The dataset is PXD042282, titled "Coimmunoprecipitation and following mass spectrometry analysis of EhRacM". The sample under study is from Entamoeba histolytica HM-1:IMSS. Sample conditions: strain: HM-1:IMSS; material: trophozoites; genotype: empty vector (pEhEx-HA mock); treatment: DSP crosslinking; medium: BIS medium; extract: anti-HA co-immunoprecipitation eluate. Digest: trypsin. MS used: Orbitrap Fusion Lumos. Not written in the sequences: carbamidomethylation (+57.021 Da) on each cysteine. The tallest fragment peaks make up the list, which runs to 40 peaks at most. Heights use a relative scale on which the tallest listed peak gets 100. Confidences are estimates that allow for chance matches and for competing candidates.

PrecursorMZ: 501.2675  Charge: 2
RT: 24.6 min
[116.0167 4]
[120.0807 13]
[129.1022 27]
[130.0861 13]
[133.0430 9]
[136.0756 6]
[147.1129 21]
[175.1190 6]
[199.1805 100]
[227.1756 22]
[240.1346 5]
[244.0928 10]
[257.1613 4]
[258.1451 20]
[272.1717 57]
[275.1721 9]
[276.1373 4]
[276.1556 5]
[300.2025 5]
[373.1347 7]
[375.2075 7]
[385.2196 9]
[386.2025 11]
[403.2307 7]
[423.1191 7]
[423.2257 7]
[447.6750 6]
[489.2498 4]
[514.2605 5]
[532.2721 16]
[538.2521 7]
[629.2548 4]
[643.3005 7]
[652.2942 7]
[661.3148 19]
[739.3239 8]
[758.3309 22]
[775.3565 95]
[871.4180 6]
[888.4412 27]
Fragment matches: 147.1129 y1 +K, 275.1721 y2 +Q, 403.2307 y3 +Q, 532.2721 y4 +E, 661.3148 y5 +E, 775.3565 y6 +N, 888.4412 y7 +L, 227.1756 b2 +LL, 129.1022 y1-H2O, 130.0861 y1-NH3, 257.1613 y2-H2O, 258.1451 y2-NH3, 385.2196 y3-H2O, 386.2025 y3-NH3, 514.2605 y4-H2O, 643.3005 y5-H2O, 758.3309 y6-NH3, 871.4180 y7-NH3, 199.1805 a2, 244.0928 int. NE, 373.1347 int. NEE
Possible sequences:
1. LLNEEQQK - secure, 99%
Chemical formula: C42H72N12O16
Calculated mass: 1000.5189 Da
Precursor mass error: +1.5 ppm
Share of listed intensity explained: 73%
Backbone bonds with an ion: 7 of 7
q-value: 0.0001
Source protein: Cleavage and polyadenylation specificity factor subunit, putative (EHI_106110, C4M386)
Location: 1113-1120
Likely co-fragmented peptide: M(ox)KVNCNSNDFEK, charge 3, m/z 501.22; its peaks: 276.1373 b2, 276.1556 y2, 375.2075 b3, 423.2257 y3, 489.2498 b4, 538.2521 y4, 652.2942 y5, 739.3239 y6